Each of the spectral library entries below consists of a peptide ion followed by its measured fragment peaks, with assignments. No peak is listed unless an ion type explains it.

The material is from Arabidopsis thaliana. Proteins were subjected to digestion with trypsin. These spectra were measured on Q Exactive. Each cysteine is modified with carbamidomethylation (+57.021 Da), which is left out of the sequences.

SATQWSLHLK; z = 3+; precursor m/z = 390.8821
{131.082, 999} "a2+"
{783.456, 442} "y6+"
{129.103, 440} "y1-H2O+"
{147.113, 398} "y1+"
{260.198, 340} "y2+"
{159.092, 338} "imm W"
{159.077, 326} "b2+"
{130.087, 314} "y1-NH3+"
{597.376, 311} "y5+"
{397.258, 301} "y3+"
{338.184, 200} "int. SLH"
{524.268, 132} "int. WSLH"
{447.746, 117} "y7-NH3++"
{510.343, 111} "y4+"
{447.251, 105} "y7-H2O++"
{894.481, 95} "y7-NH3+"
{383.715, 84} "y6-NH3++"
{364.236, 81} "int. LHL"
{320.173, 64} "int. SLH-H2O"
Assignment confidence: confident

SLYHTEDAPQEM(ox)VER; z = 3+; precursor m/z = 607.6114
{917.404, 999} "b8+"
{615.312, 916} "y5-CH4SO+"
{846.367, 904} "b7+"
{679.311, 739} "y5+"
{452.716, 693} "y7++"
{226.120, 602} "int. PQ"
{743.374, 522} "y6-CH4SO+"
{173.129, 518} "a2+"
{899.393, 445} "b8-H2O+"
{175.120, 438} "y1+"
{807.371, 437} "y6+"
{486.269, 416} "y4-CH4SO+"
{840.430, 393} "y7-CH4SO+"
{550.268, 302} "y4+"
{790.346, 283} "y6-NH3+"
{420.716, 279} "y7-CH4SO++"
{301.130, 272} "int. YH"
{136.076, 271} "imm Y"
{444.203, 269} "y7-NH3++"
{501.250, 258} "b4+"
{828.357, 236} "b7-H2O+"
{904.425, 229} "y7+"
{889.406, 214} "a8+"
{304.163, 210} "y2+"
{483.185, 207} "int. HTED"
{602.296, 196} "b5+"
{201.124, 163} "b2+"
{473.256, 139} "a4+"
{355.164, 116} "int. PQE"
{198.126, 116} "int. PQ-CO"
{239.116, 107} "int. HT"
{661.306, 105} "y5-H2O+"
{443.714, 103} "y7-H2O++"
{713.333, 102} "b6-H2O+"
{169.099, 91} "int. AP"
{273.137, 84} "int. YH-CO"
{789.367, 84} "y6-H2O+"
Assignment confidence: confident

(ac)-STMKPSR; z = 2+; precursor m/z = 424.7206
{359.206, 999} "y3+"
{487.301, 537} "y4+"
{618.347, 298} "y5+"
{175.120, 280} "y1+"
{213.088, 256} "b2-H2O+"
{360.203, 217} "y6++"
{342.185, 92} "y3-NH3+"
{231.097, 80} "b2+"
{203.104, 78} "a2+"
{470.272, 57} "y4-NH3+"
{130.051, 51} "b1+"
{341.189, 49} "y3-H2O+"
Assignment confidence: confident